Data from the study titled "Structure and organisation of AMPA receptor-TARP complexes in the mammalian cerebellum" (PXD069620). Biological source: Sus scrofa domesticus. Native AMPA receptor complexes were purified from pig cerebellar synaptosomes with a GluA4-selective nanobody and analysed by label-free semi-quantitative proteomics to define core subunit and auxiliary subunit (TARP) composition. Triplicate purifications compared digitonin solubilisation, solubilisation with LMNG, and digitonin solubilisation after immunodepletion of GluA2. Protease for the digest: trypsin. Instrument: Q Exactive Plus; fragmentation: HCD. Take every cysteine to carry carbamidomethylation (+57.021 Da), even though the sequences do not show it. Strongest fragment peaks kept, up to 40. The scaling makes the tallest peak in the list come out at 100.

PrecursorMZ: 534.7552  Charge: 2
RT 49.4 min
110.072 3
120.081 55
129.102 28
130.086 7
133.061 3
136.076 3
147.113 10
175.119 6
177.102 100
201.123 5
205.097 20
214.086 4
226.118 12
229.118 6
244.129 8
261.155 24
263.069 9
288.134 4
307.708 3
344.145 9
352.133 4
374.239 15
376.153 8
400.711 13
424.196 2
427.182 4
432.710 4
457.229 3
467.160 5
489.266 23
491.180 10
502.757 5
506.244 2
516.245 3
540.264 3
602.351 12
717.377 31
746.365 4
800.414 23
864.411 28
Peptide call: GFM[Oxidation]DIDLNK, probability 99%
Mods: oxidation on M3; Monoisotopic mass: 1067.4957 Da; Mass error: +0.1 ppm; Share of listed intensity explained: 91%; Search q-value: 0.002; Peptide ends: one end was not made by the enzyme
Ions assigned:
120.08,immonium F
129.10,y1-H2O+
130.09,y1-NH3+
147.11,y1+
177.10,a2+
201.12,int DI-CO
205.10,b2+
229.12,int DI
244.13,y2-NH3+
261.16,y2+
263.07,int M[Oxidation]D
288.13,b3-CH4SO+
344.15,int DID
352.13,b3+
374.24,y3+
376.15,int M[Oxidation]DI
400.71,y7-CH4SO++
424.20,y7-NH3++
432.71,y7++
457.23,int DIDL
467.16,b4+
489.27,y4+
491.18,int M[Oxidation]DID
502.76,p-CH4SO++
506.24,y8++
516.25,b5-CH4SO+
602.35,y5+
717.38,y6+
800.41,y7-CH4SO+
864.41,y7+